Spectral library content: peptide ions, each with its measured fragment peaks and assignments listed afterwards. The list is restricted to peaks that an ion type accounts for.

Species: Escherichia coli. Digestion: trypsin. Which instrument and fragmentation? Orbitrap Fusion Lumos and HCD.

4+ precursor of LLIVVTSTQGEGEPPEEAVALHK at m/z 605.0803
199.181	30	a2
227.176	32	b2
340.261	13	b3
421.257	8	VALH internal
439.330	17	b4
497.274	13	y9++
530.933	10	y15+++
536.794	6	y10-H2O++
538.399	12	b5
545.801	100	y10++
600.826	9	precursor-NH3++++
601.313	14	y11-H2O++
638.833	33	y12++
639.447	7	b6
660.331	9	y19+++
703.359	13	y13++
731.047	7	y21+++
731.866	55	y14++
795.896	6	y15++
796.397	7	y15++ iso1
993.538	8	y9
1090.595	26	y10
Match probability: 99%

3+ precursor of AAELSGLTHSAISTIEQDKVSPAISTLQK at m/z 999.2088
215.139	12	LT internal
244.130	19	a3
257.162	16	y2-H2O
258.145	25	y2-NH3
272.125	59	b3
275.172	24	y2
385.209	16	b4
472.242	21	b5
513.304	15	y10-H2O++
519.765	13	b11++
576.337	39	y5
586.358	34	y11++
707.901	32	y13++
743.396	16	b8
857.511	79	y8
908.834	38	y26+++
923.004	39	y17++
944.544	99	y9
951.849	35	y27+++
975.528	14	y28+++
979.549	17	y18++
993.201	100	precursor-H2O+++
1015.062	20	y19++
1017.535	17	b20-H2O++
1026.536	76	b20++
1038.525	33	b11
1043.611	53	y10
1058.583	67	y20++
1070.053	43	b21++
1127.109	52	y21++
1151.609	55	b12
1154.097	30	b23++
1171.708	23	y11
1177.635	100	y22++
1210.640	22	b24++
1234.184	19	y23++
1238.638	18	b13
1262.687	35	y24++
1263.188	63	y24++ iso1
1286.733	33	y12
1304.681	22	b26++
1306.203	85	y25++
1414.802	16	y13
1543.833	19	y14
1581.818	18	b16
1824.908	23	b18
Match probability: 99%

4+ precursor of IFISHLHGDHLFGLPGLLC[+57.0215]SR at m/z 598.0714
155.082	5	PG internal
175.120	6	y1
201.124	3	IS internal
233.166	8	a2
261.161	6	b2
262.152	4	y2
268.137	15	y4++
268.166	3	GLP internal
324.679	5	y5++
401.717	100	y7++
422.183	39	y3
492.261	5	b13+++
492.595	5	b13+++ iso1
529.955	10	b14+++
535.268	44	y4
579.298	15	b10++
619.007	6	b17+++
635.841	8	b11++
648.351	7	y5
656.701	3	b18+++
672.681	3	y18+++
705.374	29	y6
709.375	7	b12++
710.377	14	y19+++
737.887	55	b13++
759.398	6	y20+++
794.428	77	b14++
802.427	36	y7
871.465	49	b16++
928.007	22	b17++
972.532	4	y9
Match probability: 99%

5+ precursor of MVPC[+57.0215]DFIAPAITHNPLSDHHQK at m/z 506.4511
157.134	2	IA-CO internal
169.098	7	AP internal
185.129	3	IA internal
203.122	26	a2
230.096	1	PC[+57.0215]-CO internal
231.117	13	b2
239.115	2	TH internal
240.135	2	APA internal
252.110	2	HN internal
258.091	5	PC[+57.0215] internal
258.146	2	y2-NH3
275.149	4	y4++
275.172	2	y2
282.182	2	IAP internal
373.119	26	PC[+57.0215]D internal
395.204	2	y3-NH3
412.232	3	y3
472.243	1	y8-H2O++
476.246	1	y12+++
481.248	7	y8++
488.201	1	b4
499.925	4	y13+++
520.188	14	PC[+57.0215]DF internal
520.289	2	PAITH internal
532.276	100	y14+++
538.269	2	y9++
549.291	5	y4
555.955	48	y15+++
585.218	1	b5-H2O
593.650	11	y16+++
603.228	12	b5
606.799	5	y10++
633.272	11	PC[+57.0215]DFI internal
634.333	4	PAITHN internal
648.317	1	y11-H2O++
657.323	11	y11++
664.318	2	y5
704.309	11	PC[+57.0215]DFIA internal
704.859	1	y12-H2O++
705.364	2	y12-H2O++ iso1
713.865	11	y12++
722.303	2	a6
733.340	1	y6-H2O
734.363	1	y19+++
740.378	2	y13-H2O++
740.876	2	y13-NH3++
749.384	15	y13++
750.297	32	b6
751.350	10	y6
788.905	2	y14-H2O++
797.910	18	y14++
833.429	4	y15++
845.371	1	b7-H2O
863.381	10	b7
934.419	2	b8
943.477	1	y8-H2O
961.487	11	y8
1075.530	3	y9
Match probability: 99%

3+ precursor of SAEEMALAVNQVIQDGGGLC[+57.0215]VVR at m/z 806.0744
159.077	9	b2
171.113	5	AV internal
175.119	20	y1
185.165	8	VI-CO internal
213.160	6	VI internal
242.150	8	IQ internal
243.109	17	NQ internal
259.093	6	EE internal
274.188	15	y2
285.157	7	AVN internal
288.119	11	b3
342.178	19	VNQ internal
373.257	9	y3
399.152	5	b4-H2O
413.215	9	AVNQ internal
417.163	17	b4
441.247	5	VNQV internal
455.262	5	NQVI internal
521.760	7	y10-H2O++
530.194	5	b5-H2O
530.765	21	y10++
533.288	28	y4
548.203	9	b5
587.308	15	y11++
601.231	12	b6-H2O
619.241	34	b6
636.840	4	y12++
646.373	6	y5
700.872	5	y13++
703.394	18	y6
714.315	11	b7-H2O
732.326	40	b7
757.892	30	y14++
760.416	19	y7
785.353	10	b8-H2O
800.403	8	precursor-NH3+++
803.363	36	b8
817.438	66	y8
834.438	5	y16-NH3++
842.946	40	y16++
899.488	13	y17++
902.431	31	b9
932.465	77	y9
935.007	6	y18++
1042.512	6	y10-H2O
1043.502	13	y10-NH3
1060.523	100	y10
1144.534	21	b11
1155.598	5	y11-H2O
1173.608	69	y11
1243.602	26	b12
1272.677	14	y12
1356.684	12	b13
1514.782	5	y14
Match probability: 99%